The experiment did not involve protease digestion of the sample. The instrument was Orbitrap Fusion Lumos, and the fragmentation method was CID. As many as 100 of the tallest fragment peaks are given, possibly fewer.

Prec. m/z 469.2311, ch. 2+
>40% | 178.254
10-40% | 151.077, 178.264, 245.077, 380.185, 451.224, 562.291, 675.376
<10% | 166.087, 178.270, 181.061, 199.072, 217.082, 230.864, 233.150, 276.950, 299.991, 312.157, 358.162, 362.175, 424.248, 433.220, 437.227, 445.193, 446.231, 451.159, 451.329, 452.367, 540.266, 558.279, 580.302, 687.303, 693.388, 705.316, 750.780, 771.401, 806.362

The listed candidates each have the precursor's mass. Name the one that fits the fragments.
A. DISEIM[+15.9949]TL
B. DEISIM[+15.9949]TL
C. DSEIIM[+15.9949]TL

B fits best.

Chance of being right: 0.99
Peaks accounted for:
| m/z | ion |
|---|---|
| 675.376 | y6-H2O |
| 245.077 | b2 |
| 562.291 | y5-H2O |
| 380.185 | y3 |
| 358.162 | b3 |
| 540.266 | b5-H2O |
| 217.082 | a2 |
| 558.279 | b5 |
| 705.316 | b6 |
| 362.175 | y3-H2O |
| 580.302 | y5 |
| 806.362 | b7 |
| 233.150 | y2 |
| 445.193 | b4 |
| 687.303 | b6-H2O |
| 693.388 | y6 |